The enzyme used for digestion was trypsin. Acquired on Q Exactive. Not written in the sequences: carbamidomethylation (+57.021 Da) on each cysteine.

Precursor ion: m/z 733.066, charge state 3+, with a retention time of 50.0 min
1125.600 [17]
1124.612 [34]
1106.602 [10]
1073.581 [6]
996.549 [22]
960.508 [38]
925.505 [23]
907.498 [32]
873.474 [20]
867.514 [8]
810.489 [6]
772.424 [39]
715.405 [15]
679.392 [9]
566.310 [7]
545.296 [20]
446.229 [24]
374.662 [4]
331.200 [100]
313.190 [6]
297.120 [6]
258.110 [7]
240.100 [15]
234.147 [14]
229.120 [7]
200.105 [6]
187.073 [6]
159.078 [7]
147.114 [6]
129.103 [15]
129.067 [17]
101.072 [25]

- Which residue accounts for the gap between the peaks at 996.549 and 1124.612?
  For a gap of 128.063, the match is glutamine (Q), with residue mass 128.059.

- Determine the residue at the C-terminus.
  K = lysine.

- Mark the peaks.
  147.114: y1; 234.147: y2; 331.200: y3; 446.229: y4; 545.296: y5; 715.405: y7; 772.424: y8; 873.474: y9; 960.508: y10; 1073.581: y11; 258.110: b2; 810.489: b7; 996.549: b9; 1124.612: b10; 129.103: y1-H2O; 313.190: y3-H2O; 240.100: b2-H2O; 297.120: b3-H2O; 566.310: b5-H2O; 679.392: b6-H2O; 907.498: b8-H2O; 1106.602: b10-H2O; 159.078: internal TG; 187.073: internal DA; 200.105: internal AQ; 229.120: internal LD; 101.072: imm(Q)

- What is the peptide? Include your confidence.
  EQGLRLLDAQLSTGGIVDPSK
Confidence in the match: 99%

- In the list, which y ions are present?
  y1, y2, y3, y4, y5, y7, y8, y9, y10 and y11.

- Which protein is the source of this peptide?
  Plectin (Plec, Q9QXS1), residues 3272 to 3292.

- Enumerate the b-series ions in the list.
  b2, b7, b9 and b10.